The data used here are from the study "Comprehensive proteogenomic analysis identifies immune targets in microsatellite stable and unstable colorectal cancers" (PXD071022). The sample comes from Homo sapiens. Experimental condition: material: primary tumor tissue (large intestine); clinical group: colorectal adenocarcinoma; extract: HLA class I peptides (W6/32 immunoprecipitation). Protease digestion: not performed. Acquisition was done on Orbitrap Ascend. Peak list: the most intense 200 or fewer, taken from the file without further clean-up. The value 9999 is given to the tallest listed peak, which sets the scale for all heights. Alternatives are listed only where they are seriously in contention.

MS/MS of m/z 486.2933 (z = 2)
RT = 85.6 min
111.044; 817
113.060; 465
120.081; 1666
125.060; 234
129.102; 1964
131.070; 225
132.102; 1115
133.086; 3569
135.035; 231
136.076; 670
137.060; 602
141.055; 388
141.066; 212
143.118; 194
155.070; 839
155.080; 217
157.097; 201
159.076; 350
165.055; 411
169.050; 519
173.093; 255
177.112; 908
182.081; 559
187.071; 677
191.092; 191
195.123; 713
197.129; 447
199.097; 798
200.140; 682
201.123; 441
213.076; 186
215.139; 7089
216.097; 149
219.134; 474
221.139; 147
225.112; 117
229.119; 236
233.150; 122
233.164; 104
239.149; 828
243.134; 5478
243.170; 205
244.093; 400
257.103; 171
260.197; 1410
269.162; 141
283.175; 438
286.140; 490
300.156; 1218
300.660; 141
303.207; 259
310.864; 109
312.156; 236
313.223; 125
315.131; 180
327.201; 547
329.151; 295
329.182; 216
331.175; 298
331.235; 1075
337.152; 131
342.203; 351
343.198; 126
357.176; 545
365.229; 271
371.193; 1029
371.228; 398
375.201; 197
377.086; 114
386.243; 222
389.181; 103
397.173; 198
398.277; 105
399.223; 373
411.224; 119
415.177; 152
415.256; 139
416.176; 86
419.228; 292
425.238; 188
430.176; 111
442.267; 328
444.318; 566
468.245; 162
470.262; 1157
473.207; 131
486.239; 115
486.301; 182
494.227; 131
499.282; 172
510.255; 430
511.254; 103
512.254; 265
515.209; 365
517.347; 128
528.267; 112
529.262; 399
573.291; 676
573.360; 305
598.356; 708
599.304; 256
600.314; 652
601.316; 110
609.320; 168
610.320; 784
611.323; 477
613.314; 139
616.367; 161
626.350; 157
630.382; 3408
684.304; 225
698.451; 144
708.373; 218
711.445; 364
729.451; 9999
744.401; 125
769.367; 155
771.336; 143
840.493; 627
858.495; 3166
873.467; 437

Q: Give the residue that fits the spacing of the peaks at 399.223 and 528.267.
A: Spacing 129.044 -> glutamate (E), residue mass 129.043.

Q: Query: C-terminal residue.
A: Leucine or isoleucine, written L/I.

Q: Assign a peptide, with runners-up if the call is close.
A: LEVGELAKL - firm, 99%

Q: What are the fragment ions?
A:
internal VG-CO: 129.102
y1: 132.102
internal VG: 157.097
internal GE-CO: 159.076
internal GE: 187.071
internal AK: 200.140
internal EV-CO: 201.123
a2: 215.139
internal EV: 229.119
b2: 243.134
y2-NH3: 243.170
y2: 260.197
internal EVG: 286.140
internal GEL: 300.156
y3-H2O: 313.223
y3: 331.235
b3: 342.203
y7++: 365.229
internal GELA: 371.193
a4: 371.228
b4: 399.223
internal ELAK: 442.267
y4: 444.318
b5-H2O: 510.255
b5-H2O isotope: 511.254
b5: 528.267
y5: 573.360
y6: 630.382
y7-H2O: 711.445
y7: 729.451
y8: 858.495

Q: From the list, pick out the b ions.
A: b2, b3, b4 and b5.

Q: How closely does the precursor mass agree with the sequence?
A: Computed m/z 486.2922, giving +2.2 ppm error.

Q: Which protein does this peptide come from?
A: N-alpha-acetyltransferase 50 (NAA50, Q9GZZ1), residues 40 to 48.